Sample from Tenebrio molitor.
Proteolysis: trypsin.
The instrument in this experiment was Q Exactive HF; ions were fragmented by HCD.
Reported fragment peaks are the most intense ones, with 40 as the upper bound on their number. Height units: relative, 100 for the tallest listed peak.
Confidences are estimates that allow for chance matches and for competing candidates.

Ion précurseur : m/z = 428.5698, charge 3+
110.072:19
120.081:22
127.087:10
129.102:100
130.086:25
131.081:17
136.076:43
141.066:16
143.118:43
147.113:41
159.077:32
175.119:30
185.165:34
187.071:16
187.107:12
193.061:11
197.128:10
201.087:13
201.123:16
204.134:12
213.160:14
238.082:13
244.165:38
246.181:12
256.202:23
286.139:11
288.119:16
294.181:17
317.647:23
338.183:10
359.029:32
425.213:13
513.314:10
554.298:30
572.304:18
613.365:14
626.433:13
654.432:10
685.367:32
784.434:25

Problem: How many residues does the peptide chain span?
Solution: Length: 12 residues.

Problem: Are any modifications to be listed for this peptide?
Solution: No modification to report.

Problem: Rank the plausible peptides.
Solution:
1) TGEVIVSTHVNK: 99%

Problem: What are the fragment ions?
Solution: 147.113 y1 | 131.081 y2 2+ | 685.367 y6 | 784.434 y7 | 159.077 b2 | 288.119 b3 | 129.102 y1-H2O | 130.086 y1-NH3 | 141.066 b2-H2O | 286.139 int(GEV) | 338.183 int(THV) | 425.213 int(VSTH) | 110.072 immonium H

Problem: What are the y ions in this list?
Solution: y1, y2, y6 and y7.

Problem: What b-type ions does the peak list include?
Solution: b2 and b3.

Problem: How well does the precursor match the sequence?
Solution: The error is -0.4 ppm, given a calculated m/z of 428.5700.

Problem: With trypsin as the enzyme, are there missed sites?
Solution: No missed sites.